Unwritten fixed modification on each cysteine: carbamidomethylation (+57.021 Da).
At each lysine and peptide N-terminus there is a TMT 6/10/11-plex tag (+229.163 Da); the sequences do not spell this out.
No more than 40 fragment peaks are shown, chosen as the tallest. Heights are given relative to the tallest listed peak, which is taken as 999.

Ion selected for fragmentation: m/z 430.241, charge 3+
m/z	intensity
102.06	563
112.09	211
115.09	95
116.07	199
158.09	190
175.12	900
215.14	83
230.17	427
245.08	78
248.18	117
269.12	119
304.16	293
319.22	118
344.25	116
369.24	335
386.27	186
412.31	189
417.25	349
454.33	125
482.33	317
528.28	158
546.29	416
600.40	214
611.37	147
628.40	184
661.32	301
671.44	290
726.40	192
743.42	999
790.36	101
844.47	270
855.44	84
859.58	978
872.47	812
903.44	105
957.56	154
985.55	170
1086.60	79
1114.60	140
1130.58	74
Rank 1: RLEDEIER
Confidence in the match: near certain, 99%
Not ruled out: -
PTMs: only the fixed ones; Calculated mass: 1287.6986 Da; Bonds covered: 7 of 7; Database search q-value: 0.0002
Fragment matches: 102.06 immonium E, 112.09 immonium R-NH3, 158.09 y(1)-NH3, 175.12 y(1), 230.17 whole tag, 245.08 int(ED), 304.16 y(2), 386.27 b(1), 417.25 y(3), 482.33 b(2)-NH3, 528.28 y(4)-H2O, 546.29 y(4), 600.40 a(3), 611.37 b(3)-NH3, 628.40 b(3), 661.32 y(5), 726.40 b(4)-NH3, 743.42 b(4), 790.36 y(6), 844.47 a(5), 855.44 b(5)-NH3, 872.47 b(5), 903.44 y(7), 957.56 a(6), 985.55 b(6), 1086.60 a(7), 1114.60 b(7)

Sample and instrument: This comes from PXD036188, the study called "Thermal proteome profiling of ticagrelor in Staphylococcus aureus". Species: Staphylococcus aureus. Experimental condition: tmt mix: ticagrelor doses and temperatures (2D thermal proteome profiling). Protein digestion was performed with trypsin. Which instrument? Q Exactive.